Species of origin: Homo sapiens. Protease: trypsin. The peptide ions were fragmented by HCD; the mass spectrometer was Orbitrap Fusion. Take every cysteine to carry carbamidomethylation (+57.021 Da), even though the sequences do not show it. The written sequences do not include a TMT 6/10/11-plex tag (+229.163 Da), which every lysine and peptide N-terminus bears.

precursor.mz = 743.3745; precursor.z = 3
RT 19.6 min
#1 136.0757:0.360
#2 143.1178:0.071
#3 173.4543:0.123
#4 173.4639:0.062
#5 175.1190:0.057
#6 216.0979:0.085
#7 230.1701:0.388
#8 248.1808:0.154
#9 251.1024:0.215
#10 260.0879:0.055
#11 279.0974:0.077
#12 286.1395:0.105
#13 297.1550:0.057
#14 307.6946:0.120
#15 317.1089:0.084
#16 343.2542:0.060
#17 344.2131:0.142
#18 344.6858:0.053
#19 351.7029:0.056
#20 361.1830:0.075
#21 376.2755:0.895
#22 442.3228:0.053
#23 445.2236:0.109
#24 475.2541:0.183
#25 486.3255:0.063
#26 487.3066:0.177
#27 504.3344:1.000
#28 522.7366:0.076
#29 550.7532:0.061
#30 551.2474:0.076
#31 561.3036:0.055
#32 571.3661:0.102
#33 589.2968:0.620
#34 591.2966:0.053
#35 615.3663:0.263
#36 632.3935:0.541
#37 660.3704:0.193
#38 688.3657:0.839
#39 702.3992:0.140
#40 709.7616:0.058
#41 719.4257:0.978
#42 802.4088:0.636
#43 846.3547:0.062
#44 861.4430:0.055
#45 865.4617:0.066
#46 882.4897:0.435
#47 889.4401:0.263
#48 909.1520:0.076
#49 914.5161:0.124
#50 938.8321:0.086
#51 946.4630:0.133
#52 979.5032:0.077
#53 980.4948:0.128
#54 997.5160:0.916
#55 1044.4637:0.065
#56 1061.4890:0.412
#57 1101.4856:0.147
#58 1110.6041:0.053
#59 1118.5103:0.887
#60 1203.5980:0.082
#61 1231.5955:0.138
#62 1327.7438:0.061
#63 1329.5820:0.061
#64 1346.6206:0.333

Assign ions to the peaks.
[(376.2755, "y1 +K"), (504.3344, "y2 +Q"), (632.3935, "y3 +Q"), (719.4257, "y4 +S"), (882.4897, "y5 +Y"), (997.5160, "y6 +D"), (1110.6041, "y7 +I"), (344.2131, "b1 +N"), (475.2541, "b2 +M"), (589.2968, "b3 +N"), (688.3657, "b4 +V"), (802.4088, "b5 +N"), (889.4401, "b6 +S"), (946.4630, "b7 +G"), (1061.4890, "b8 +D"), (1118.5103, "b9 +G"), (1231.5955, "b10 +I"), (1346.6206, "b11 +D"), (486.3255, "y2-H2O"), (487.3066, "y2-NH3"), (615.3663, "y3-NH3"), (702.3992, "y4-NH3"), (351.7029, "y4-NH3²⁺"), (865.4617, "y5-NH3"), (979.5032, "y6-H2O"), (980.4948, "y6-NH3"), (1044.4637, "b8-NH3"), (1101.4856, "b9-NH3"), (561.3036, "a3"), (660.3704, "a4"), (861.4430, "a6"), (1203.5980, "a10"), (216.0979, "internal-SQ"), (251.1024, "internal-YS"), (260.0879, "internal-SGD"), (279.0974, "internal-DY"), (286.1395, "internal-DGI"), (317.1089, "internal-SGDG"), (136.0757, "imm Y"), (230.1701, "whole tag")]

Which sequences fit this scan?
NMNVNSGDGIDYSQQK (almost certain, 99%)

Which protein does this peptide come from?
Isoform 2 of Parkin coregulated gene protein (PACRG, Q96M98-2), residues 202 to 217.

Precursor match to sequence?
The expected m/z is 743.3721, making the error +3.2 ppm.